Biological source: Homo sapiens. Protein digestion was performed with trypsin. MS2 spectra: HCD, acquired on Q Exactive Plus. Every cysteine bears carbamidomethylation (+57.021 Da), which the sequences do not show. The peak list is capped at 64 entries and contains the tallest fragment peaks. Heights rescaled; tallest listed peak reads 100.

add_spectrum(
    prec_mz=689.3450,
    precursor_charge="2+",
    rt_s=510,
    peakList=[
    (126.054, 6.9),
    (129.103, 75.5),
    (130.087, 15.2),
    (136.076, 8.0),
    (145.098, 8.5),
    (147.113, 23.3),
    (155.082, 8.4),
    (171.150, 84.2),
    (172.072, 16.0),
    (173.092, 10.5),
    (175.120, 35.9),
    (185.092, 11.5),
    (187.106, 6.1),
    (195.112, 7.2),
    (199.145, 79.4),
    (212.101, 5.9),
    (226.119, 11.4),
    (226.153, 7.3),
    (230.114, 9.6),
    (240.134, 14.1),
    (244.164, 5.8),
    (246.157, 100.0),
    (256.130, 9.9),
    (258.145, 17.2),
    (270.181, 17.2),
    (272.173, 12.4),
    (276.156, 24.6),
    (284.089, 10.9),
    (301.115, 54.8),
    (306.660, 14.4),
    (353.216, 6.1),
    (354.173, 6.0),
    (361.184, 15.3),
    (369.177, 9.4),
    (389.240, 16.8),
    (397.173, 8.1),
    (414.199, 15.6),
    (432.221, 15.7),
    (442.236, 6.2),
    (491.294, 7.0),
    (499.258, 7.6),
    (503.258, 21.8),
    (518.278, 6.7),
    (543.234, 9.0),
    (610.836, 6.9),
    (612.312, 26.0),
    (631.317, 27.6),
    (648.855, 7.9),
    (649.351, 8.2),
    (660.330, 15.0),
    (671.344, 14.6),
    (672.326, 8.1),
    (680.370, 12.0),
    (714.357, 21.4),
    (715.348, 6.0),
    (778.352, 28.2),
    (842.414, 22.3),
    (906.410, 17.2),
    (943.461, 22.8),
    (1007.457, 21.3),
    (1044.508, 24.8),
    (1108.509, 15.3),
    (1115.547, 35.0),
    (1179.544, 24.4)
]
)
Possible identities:
* VVATTQM(ox)QAADAR (confident)
Modifications: oxidation on M7 | Elemental formula: C55H96N18O21S | Cleavages seen: 11 of 12 | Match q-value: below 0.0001 | Order taken from the database: none
Peak labels: internal-AT-CO at 145.098 | internal-AT-H2O at 155.082 | a2 at 171.150 | internal-AT at 173.092 | y1 at 175.120 | b2 at 199.145 | internal-TQ-H2O at 212.101 | internal-TQ at 230.114 | y2 at 246.157 | b3 at 270.181 | b4-H2O at 353.216 | y3 at 361.184 | y4 at 432.221 | y5 at 503.258 | y6 at 631.317 | y7-CH4SO at 714.357 | y7 at 778.352 | y8-CH4SO at 842.414 | y8 at 906.410 | y9-CH4SO at 943.461 | y9 at 1007.457 | y10-CH4SO at 1044.508 | y10 at 1108.509 | y11-CH4SO at 1115.547 | y11 at 1179.544